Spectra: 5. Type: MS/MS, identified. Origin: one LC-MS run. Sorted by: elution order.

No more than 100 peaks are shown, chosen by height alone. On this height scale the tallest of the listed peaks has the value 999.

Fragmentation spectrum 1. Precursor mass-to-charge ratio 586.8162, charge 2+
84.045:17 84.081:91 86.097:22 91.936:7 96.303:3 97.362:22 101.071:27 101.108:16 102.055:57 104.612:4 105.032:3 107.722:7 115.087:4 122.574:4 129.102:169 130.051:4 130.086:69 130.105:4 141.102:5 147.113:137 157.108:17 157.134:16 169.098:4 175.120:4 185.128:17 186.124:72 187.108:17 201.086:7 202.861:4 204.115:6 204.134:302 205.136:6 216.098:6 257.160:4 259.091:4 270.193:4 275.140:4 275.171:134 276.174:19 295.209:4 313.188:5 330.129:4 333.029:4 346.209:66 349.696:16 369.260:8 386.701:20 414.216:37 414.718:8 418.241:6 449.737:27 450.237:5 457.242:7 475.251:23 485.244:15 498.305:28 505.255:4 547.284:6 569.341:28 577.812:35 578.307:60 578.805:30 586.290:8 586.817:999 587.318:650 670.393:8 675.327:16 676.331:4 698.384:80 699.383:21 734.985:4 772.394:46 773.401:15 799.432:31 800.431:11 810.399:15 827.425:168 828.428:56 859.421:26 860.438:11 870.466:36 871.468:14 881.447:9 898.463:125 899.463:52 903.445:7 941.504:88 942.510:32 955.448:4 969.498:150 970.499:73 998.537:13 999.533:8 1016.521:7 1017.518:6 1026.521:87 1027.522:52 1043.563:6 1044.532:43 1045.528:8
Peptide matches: {"RIVEAEEAAGK": 0.99}
Marked peaks: 84.045 -> E-H2O immonium; 84.081 -> K-NH3 immonium; 86.097 -> L/I immonium; 101.108 -> K immonium; 102.055 -> E immonium; 129.102 -> y1-H2O; 130.086 -> y1-NH3; 130.105 -> y1-H2O+i; 147.113 -> y1; 186.124 -> y2-H2O; 187.108 -> y2-NH3; 201.086 -> EA internal; 204.134 -> y2; 205.136 -> y2+i; 257.160 -> y3-H2O; 259.091 -> EE internal; 270.193 -> b2; 275.171 -> y3; 276.174 -> y3+i; 330.129 -> EAE internal; 346.209 -> y4; 349.696 -> b6(2+); 369.260 -> b3; 414.216 -> b7(2+); 414.718 -> b7(2+)+i; 449.737 -> b8(2+); 450.237 -> b8(2+)+i; 457.242 -> y5-H2O; 475.251 -> y5; 498.305 -> b4; 505.255 -> b10-NH3(2+); 569.341 -> b5; 577.812 -> p-H2O(2+); 578.307 -> p-NH3(2+); 578.805 -> p-NH3(2+)+i; 586.817 -> p(2+); 587.318 -> p(2+)+i; 675.327 -> y7; 676.331 -> y7+i; 698.384 -> b6; 699.383 -> b6+i; 799.432 -> a7; 800.431 -> a7+i; 810.399 -> b7-NH3; 827.425 -> b7; 828.428 -> b7+i; 870.466 -> a8; 871.468 -> a8+i; 898.463 -> b8; 899.463 -> b8+i; 903.445 -> y9; 941.504 -> a9; 942.510 -> a9+i; 969.498 -> b9; 970.499 -> b9+i; 1016.521 -> y10; 1017.518 -> y10+i; 1026.521 -> b10; 1027.522 -> b10+i
Probable co-eluting peptide: LAQSPQESGVR (2+, m/z 586.31): 175.120 -> y1; 185.128 -> b2; 313.188 -> b3; 418.241 -> y4; 547.284 -> y5; 772.394 -> y7; 859.421 -> y8

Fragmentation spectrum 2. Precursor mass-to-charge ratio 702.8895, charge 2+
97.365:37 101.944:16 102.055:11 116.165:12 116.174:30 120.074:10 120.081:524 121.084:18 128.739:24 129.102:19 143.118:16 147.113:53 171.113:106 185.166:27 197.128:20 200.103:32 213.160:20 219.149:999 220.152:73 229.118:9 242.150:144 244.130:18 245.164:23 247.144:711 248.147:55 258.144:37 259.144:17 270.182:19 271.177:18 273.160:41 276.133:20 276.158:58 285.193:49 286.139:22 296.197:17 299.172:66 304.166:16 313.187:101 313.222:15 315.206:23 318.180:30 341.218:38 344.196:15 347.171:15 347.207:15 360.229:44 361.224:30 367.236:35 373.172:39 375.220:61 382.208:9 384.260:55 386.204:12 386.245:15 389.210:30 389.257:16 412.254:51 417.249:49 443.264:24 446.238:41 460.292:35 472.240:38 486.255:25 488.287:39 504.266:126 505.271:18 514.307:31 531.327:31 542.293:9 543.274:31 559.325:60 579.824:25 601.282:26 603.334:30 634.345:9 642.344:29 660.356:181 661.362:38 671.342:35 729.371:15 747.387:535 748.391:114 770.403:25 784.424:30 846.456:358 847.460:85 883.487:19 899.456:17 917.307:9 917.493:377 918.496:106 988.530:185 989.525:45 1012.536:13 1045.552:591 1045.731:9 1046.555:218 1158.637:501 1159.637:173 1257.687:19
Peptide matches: {"FVLGAAVSGVEVEK": 0.99}
Marked peaks: 102.055 -> E immonium; 120.081 -> F immonium; 121.084 -> F immonium+i; 129.102 -> y1-H2O; 143.118 -> LG-CO internal; 147.113 -> y1; 171.113 -> LG internal; 185.166 -> VL-CO internal; 200.103 -> GAA internal; 213.160 -> VL internal; 219.149 -> a2; 220.152 -> a2+i; 229.118 -> VE internal; 242.150 -> LGA internal; 244.130 -> VSG internal; 247.144 -> b2; 248.147 -> b2+i; 258.144 -> y2-H2O; 270.182 -> VLG internal; 276.158 -> y2; 286.139 -> GVE internal; 299.172 -> GAAV internal; 313.187 -> LGAA internal; 341.218 -> VLGA internal; 360.229 -> b3; 373.172 -> SGVE internal; 375.220 -> y3; 389.257 -> a4; 417.249 -> b4; 460.292 -> a5; 486.255 -> y4-H2O; 488.287 -> b5; 504.266 -> y4; 505.271 -> y4+i; 531.327 -> a6; 559.325 -> b6; 579.824 -> y12(2+); 603.334 -> y5; 642.344 -> y6-H2O; 660.356 -> y6; 661.362 -> y6+i; 729.371 -> y7-H2O; 747.387 -> y7; 748.391 -> y7+i; 846.456 -> y8; 847.460 -> y8+i; 917.493 -> y9; 918.496 -> y9+i; 988.530 -> y10; 989.525 -> y10+i; 1012.536 -> b11-H2O; 1045.552 -> y11; 1046.555 -> y11+i; 1158.637 -> y12; 1159.637 -> y12+i

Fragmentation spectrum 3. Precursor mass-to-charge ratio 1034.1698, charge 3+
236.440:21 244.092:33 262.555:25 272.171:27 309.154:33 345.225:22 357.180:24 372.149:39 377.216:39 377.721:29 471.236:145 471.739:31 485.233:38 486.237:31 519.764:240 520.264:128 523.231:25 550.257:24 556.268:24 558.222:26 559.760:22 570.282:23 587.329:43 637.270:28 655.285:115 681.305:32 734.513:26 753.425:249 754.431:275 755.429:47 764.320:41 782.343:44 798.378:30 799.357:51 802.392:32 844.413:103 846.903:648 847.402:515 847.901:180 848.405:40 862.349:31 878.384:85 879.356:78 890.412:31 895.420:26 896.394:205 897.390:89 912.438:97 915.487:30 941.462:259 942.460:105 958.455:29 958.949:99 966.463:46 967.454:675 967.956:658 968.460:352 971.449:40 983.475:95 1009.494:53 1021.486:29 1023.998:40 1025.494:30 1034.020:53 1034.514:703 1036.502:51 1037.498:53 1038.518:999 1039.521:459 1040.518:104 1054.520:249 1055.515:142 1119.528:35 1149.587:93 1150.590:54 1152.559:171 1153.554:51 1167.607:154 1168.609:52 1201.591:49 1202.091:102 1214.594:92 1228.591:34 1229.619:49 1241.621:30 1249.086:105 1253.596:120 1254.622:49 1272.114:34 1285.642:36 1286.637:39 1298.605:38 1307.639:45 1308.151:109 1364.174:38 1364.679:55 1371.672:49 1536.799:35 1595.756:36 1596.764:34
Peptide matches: {"LDQQGEQLAAIPGSPPNMTNPPPGCPFAPR": 0.90}
Marked peaks: 272.171 -> y2; 309.154 -> PPN internal; 357.180 -> b3; 471.236 -> y9(2+); 471.739 -> y9(2+)+i; 485.233 -> b4; 519.764 -> y10(2+); 520.264 -> y10(2+)+i; 550.257 -> PGSPPN internal; 587.329 -> y5; 655.285 -> PPNMTN internal; 782.343 -> b7-NH3; 798.378 -> y15(2+); 799.357 -> b7; 844.413 -> y8; 846.903 -> y16(2+); 847.402 -> y16(2+)+i; 847.901 -> y16(2+)+2i; 848.405 -> y16(2+)+3i; 890.412 -> y17(2+); 895.420 -> b8-NH3; 912.438 -> b8; 941.462 -> y9; 942.460 -> y9+i; 958.455 -> y19-H2O(2+); 958.949 -> y19-NH3(2+); 966.463 -> b9-NH3; 967.454 -> y19(2+); 967.956 -> y19(2+)+i; 968.460 -> y19(2+)+2i; 983.475 -> b9; 1021.486 -> y10-NH3; 1023.998 -> y20(2+); 1036.502 -> b10-H2O; 1037.498 -> b10-NH3; 1038.518 -> y10; 1039.521 -> y10+i; 1040.518 -> y10+2i; 1054.520 -> b10; 1055.515 -> b10+i; 1149.587 -> b11-H2O; 1150.590 -> b11-H2O+i; 1152.559 -> y11; 1153.554 -> y11+i; 1167.607 -> b11; 1168.609 -> b11+i; 1253.596 -> y12; 1364.174 -> y27-NH3(2+); 1364.679 -> y27-NH3(2+)+i; 1595.756 -> y15; 1596.764 -> y15+i
Probable co-eluting peptide: DGAQLADFSGRPQPGDVFEEQVPPVDLGR (3+, m/z 1032.84): 244.092 -> b3; 345.225 -> y3; 372.149 -> b4; 556.268 -> b6; 753.425 -> y7

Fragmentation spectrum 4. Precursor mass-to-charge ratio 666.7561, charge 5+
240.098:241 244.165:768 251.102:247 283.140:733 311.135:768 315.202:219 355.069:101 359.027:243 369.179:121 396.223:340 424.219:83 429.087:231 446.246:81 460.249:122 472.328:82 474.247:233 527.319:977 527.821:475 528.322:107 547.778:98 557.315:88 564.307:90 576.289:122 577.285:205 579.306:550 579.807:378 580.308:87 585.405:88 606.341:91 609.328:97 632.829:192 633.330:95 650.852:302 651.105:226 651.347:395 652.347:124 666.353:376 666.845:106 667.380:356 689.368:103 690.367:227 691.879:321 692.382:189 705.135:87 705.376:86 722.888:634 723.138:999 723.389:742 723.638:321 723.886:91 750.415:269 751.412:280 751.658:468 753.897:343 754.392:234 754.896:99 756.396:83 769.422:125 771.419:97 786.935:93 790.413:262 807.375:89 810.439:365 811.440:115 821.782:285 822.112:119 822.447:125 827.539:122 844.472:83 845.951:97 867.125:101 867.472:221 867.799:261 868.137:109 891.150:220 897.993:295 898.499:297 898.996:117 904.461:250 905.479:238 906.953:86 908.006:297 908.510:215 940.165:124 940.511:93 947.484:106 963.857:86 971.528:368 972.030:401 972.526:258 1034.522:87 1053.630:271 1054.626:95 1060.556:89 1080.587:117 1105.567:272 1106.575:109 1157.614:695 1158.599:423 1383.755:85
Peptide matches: {"EGAAIAFAHGLNVHFGLIEPKPGVDVIMMAPK": 0.90}
Marked peaks: 240.098 -> b3-H2O; 244.165 -> y2; 311.135 -> b4-H2O; 315.202 -> y3; 369.179 -> PGVD internal; 424.219 -> b5-H2O; 446.246 -> y4; 577.285 -> y5; 579.306 -> y11(2+); 579.807 -> y11(2+)+i; 580.308 -> y11(2+)+2i; 690.367 -> y6; 691.879 -> y13(2+); 692.382 -> y13(2+)+i; 756.396 -> y14(2+); 867.125 -> y24(3+); 897.993 -> y17(2+); 898.499 -> y17(2+)+i; 898.996 -> y17(2+)+2i; 904.461 -> y8; 971.528 -> y18(2+); 972.030 -> y18(2+)+i; 972.526 -> y18(2+)+2i; 1060.556 -> y10; 1080.587 -> y20-H2O(2+); 1157.614 -> y11

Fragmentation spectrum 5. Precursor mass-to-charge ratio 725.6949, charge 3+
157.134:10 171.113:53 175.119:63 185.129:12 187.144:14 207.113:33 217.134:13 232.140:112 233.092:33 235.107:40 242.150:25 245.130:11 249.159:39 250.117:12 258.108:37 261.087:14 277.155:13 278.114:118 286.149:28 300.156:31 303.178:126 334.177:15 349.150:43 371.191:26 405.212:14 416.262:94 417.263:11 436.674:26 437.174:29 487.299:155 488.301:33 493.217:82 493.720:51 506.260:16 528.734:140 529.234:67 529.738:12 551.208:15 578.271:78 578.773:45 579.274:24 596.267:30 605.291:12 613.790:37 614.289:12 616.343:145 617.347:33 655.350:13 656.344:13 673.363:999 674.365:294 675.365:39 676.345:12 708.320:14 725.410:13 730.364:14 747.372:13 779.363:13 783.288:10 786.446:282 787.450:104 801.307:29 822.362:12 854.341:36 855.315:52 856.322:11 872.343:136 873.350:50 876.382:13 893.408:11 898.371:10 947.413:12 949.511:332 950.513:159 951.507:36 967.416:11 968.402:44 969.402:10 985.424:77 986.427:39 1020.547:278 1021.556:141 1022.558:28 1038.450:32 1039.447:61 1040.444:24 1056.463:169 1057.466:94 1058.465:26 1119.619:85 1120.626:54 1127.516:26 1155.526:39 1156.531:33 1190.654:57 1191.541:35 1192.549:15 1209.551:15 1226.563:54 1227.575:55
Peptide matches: {"YNASDSYALAVAYLGEAIAGR": 0.99}
Marked peaks: 157.134 -> AL-CO internal; 171.113 -> AV internal; 175.119 -> y1; 185.129 -> AL internal; 207.113 -> YA-CO internal; 232.140 -> y2; 235.107 -> YA internal; 242.150 -> AVA internal; 249.159 -> YL-CO internal; 250.117 -> a2; 258.108 -> GEA internal; 261.087 -> b2-NH3; 277.155 -> YL internal; 278.114 -> b2; 286.149 -> y3-NH3; 300.156 -> LGE internal; 303.178 -> y3; 334.177 -> VAY internal; 349.150 -> b3; 371.191 -> LGEA internal; 405.212 -> AVAY internal; 416.262 -> y4; 417.263 -> y4+i; 487.299 -> y5; 488.301 -> y5+i; 551.208 -> b5; 616.343 -> y6; 617.347 -> y6+i; 655.350 -> y7-H2O; 673.363 -> y7; 674.365 -> y7+i; 675.365 -> y7+2i; 783.288 -> b7-H2O; 786.446 -> y8; 787.450 -> y8+i; 801.307 -> b7; 855.315 -> b8-NH3; 856.322 -> b8-NH3+i; 872.343 -> b8; 873.350 -> b8+i; 949.511 -> y9; 950.513 -> y9+i; 967.416 -> b9-H2O; 968.402 -> b9-NH3; 969.402 -> b9-NH3+i; 985.424 -> b9; 986.427 -> b9+i; 1020.547 -> y10; 1021.556 -> y10+i; 1022.558 -> y10+2i; 1038.450 -> b10-H2O; 1039.447 -> b10-NH3; 1040.444 -> b10-NH3+i; 1056.463 -> b10; 1057.466 -> b10+i; 1058.465 -> b10+2i; 1119.619 -> y11; 1120.626 -> y11+i; 1155.526 -> b11; 1156.531 -> b11+i; 1190.654 -> y12; 1209.551 -> b12-NH3; 1226.563 -> b12; 1227.575 -> b12+i

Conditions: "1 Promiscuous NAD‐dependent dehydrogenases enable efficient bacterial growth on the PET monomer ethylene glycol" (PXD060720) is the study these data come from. The analysed material came from Paracoccus denitrificans SD1. Sample conditions: material: cells. Digestion: trypsin. How were the spectra acquired? On Orbitrap Exploris 480, using HCD.